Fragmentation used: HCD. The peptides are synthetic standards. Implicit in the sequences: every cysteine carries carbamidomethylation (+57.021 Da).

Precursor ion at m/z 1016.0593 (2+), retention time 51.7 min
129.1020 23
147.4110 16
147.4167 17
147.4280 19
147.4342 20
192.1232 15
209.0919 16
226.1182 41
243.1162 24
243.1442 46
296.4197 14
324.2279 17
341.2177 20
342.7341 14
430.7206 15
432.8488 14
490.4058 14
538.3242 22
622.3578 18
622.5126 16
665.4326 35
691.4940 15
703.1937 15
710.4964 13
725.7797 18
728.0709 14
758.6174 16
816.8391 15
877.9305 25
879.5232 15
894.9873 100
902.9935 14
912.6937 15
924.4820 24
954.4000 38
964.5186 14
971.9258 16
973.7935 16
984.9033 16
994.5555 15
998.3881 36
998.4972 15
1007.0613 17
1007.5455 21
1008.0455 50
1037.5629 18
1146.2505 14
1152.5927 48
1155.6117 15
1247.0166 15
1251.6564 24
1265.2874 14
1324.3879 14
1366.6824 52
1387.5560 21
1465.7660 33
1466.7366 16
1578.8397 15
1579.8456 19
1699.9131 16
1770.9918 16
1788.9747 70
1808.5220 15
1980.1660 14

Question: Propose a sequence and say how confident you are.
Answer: NKPLLVDVDLSLSAYANAK
Est. probability: 0.99

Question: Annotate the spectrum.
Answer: y9 at 924.4820 | y10 at 1037.5629 | y11 at 1152.5927 | y12 at 1251.6564 | y13 at 1366.6824 | y14 at 1465.7660 | y15 at 1578.8397 | y17 at 1788.9747 | y17^2+ at 894.9873 | b2 at 243.1442 | b6 at 665.4326 | b8 at 879.5232 | b9 at 994.5555 | b16 at 1699.9131 | y1-18 at 129.1020 | b2-17 at 226.1182 | parent-18^2+ at 1007.0613 | parent-17^2+ at 1007.5455 | internal PLL at 324.2279 | internal PLLVD at 538.3242 | y15 isotope at 1579.8456

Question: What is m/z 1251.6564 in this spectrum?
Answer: m/z 1251.6564 represents y12, namely the last 12 residues (VDLSLSAYANAK), charge 1+.